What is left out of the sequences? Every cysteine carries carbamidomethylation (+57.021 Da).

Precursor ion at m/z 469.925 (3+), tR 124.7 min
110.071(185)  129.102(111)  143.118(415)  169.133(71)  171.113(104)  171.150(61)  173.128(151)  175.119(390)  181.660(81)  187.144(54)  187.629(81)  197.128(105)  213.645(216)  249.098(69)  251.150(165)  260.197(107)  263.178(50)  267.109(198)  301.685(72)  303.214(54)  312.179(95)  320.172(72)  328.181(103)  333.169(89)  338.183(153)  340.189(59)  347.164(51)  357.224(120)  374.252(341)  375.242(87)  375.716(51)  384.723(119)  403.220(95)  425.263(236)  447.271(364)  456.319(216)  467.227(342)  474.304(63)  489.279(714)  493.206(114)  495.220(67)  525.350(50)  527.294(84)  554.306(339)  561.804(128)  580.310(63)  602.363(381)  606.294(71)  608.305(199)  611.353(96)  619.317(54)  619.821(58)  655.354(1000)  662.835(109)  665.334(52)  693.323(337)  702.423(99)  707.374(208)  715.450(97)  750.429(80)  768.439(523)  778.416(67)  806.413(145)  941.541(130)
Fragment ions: 110.071 imm(H); 173.128 a2; 175.119 y1; 187.629 y3^2+; 301.685 y5^2+; 303.214 y2; 320.172 b3-H2O; 338.183 b3; 340.189 PEI internal; 347.164 b6^2+; 357.224 y3-NH3; 374.252 y3; 403.220 y10^3+; 467.227 b4; 489.279 y4; 493.206 HEPE internal; 602.363 y5; 693.323 b6; 715.450 y6; 778.416 a7; 806.413 b7; 941.541 y8
Putative peptide: SLHEPEIIDAKR [secure, 99%]
Mods: none
Molecular formula: C61H102N18O20
Bonds covered: 9 of 11
Protein match: Oxidative stress regulator AosR (aosR, P9WM25)
Residues: 124-135
Organism: Mycobacterium tuberculosis
Looks chimeric with: GLLTELHR [z=2] - 171.113 b2; 312.179 y2; 425.263 y3; 554.306 y4; 655.354 y5; 768.439 y6

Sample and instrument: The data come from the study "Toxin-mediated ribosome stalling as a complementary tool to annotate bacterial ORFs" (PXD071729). Organism: Mycobacterium tuberculosis H37Rv. The sample was digested using trypsin. Data acquired on Orbitrap Eclipse.